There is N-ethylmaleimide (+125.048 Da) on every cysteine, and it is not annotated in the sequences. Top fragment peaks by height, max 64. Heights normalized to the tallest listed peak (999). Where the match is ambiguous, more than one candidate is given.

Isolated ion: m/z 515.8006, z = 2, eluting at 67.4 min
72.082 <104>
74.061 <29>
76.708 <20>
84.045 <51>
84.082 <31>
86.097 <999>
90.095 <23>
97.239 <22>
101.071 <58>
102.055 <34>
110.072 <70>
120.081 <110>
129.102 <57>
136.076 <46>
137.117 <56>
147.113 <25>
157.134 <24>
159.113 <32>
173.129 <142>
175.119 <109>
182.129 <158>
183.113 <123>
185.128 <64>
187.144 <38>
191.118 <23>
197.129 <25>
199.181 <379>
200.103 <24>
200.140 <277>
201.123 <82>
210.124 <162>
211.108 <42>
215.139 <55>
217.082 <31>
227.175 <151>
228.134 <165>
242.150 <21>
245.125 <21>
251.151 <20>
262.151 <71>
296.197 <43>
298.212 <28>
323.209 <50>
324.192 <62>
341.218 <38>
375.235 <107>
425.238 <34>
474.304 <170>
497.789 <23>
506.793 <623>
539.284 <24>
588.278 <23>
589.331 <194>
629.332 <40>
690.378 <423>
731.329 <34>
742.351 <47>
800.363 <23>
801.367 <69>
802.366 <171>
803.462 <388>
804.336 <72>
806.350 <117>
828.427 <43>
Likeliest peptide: QVITDVISR (almost certain)
Chemical formula: C44H79N13O15 | Theoretical neutral mass: 1029.5819 Da | Error: +4.6 ppm | Intensity explained: 69% | Backbone bonds with an ion: 7 of 8 | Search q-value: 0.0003
Labelled peaks: 175.119 [y1], 262.151 [y2], 375.235 [y3], 474.304 [y4], 589.331 [y5], 690.378 [y6], 803.462 [y7], 228.134 [b2], 341.218 [b3], 245.125 [y2-NH3], 210.124 [b2-H2O], 211.108 [b2-NH3], 323.209 [b3-H2O], 324.192 [b3-NH3], 425.238 [b4-NH3], 539.284 [b5-H2O], 101.071 [a1], 200.140 [a2], 506.793 [precursor-H2O^2], 173.129 [IS-CO internal], 183.113 [IS-H2O internal], 187.144 [IT-CO internal], 197.129 [IT-H2O internal], 201.123 [IS internal], 215.139 [IT internal], 217.082 [TD internal], 72.082 [V immonium], 74.061 [T immonium], 84.045 [Q-NH3 immonium], 86.097 [L/I immonium]

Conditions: The sample comes from Drosophila melanogaster. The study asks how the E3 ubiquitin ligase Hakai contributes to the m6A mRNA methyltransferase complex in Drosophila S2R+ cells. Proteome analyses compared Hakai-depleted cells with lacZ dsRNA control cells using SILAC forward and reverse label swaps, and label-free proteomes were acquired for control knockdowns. Recorded for this sample: strain: S2R+; material: cells; silac mix: Hakai knockdown (heavy) vs lacZ control knockdown (light), forward. Digest: trypsin. Instrument: Q Exactive Plus (fragmentation by HCD).